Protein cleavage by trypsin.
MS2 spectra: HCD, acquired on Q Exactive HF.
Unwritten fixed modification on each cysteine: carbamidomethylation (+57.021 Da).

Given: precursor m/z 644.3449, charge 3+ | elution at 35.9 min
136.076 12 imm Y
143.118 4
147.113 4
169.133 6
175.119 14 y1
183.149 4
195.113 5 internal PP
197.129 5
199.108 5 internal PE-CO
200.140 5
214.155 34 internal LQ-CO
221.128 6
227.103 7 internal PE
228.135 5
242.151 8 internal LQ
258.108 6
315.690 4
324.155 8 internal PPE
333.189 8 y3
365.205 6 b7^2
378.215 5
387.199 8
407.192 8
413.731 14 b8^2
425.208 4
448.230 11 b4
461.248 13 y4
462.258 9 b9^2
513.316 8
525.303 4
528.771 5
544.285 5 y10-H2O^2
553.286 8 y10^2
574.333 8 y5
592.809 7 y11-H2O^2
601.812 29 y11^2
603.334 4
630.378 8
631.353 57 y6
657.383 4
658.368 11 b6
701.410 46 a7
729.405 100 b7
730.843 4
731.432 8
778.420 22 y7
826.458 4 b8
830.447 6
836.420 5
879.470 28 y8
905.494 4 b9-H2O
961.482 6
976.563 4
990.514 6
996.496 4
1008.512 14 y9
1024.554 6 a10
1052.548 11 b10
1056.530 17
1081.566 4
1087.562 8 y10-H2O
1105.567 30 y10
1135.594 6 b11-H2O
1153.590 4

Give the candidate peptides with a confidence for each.
GAYRPLAPPETFGLQSAR (prob. 99%)

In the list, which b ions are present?
b4, b6, b7, b8, b9 and b10.

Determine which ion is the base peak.
m/z 729.405 represents b7, namely the first 7 residues (GAYRPLA), charge 1+.

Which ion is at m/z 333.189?
Peak at m/z 333.189, assigned y3: the last 3 residues (SAR), charge 1+.